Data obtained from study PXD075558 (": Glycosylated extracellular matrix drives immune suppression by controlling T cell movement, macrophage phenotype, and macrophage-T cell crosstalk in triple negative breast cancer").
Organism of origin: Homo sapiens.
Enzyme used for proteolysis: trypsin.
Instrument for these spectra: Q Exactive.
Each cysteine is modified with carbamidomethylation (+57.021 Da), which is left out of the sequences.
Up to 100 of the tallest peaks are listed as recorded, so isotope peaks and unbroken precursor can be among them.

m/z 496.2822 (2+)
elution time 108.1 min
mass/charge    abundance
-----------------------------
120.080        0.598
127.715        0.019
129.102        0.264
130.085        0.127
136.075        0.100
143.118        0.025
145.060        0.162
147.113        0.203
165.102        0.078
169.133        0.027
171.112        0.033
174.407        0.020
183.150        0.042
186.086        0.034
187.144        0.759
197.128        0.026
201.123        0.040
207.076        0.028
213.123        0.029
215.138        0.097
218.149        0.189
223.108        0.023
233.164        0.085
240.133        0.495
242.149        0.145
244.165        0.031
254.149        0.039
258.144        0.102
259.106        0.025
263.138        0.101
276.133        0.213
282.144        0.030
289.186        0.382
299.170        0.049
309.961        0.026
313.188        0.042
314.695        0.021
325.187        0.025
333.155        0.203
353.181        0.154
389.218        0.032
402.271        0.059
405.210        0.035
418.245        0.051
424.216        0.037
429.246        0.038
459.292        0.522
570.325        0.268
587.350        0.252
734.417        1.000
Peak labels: y1 (147.113) | y2 (218.149) | y3 (289.186) | y4 (402.271) | y5 (459.292) | y6 (587.350) | y7 (734.417) | b1 (145.060) | b2 (258.144) | b3 (405.210) | y1-18 (129.102) | y1-17 (130.085) | y2-17 (201.123) | y6-17 (570.325) | b2-18 (240.133) | internal GI-28 (143.118) | internal GI (171.112) | internal QG (186.086) | internal GIA (242.149) | internal FQ (276.133) | internal QGI (299.170) | internal GIAA (313.188) | internal FQG (333.155) | internal IFQ (389.218) | imm F (120.080)
Candidate sequences:
1. (carb)-TIFQGIAAK - 0.90
Mods: carbamylation on the N-terminus; Elemental formula: C45H74N12O13; Calculated mass: 990.5498 Da; Precursor mass error: +0.0 ppm; Share of listed intensity explained: 74%; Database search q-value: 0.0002; Protein's organism: Homo sapiens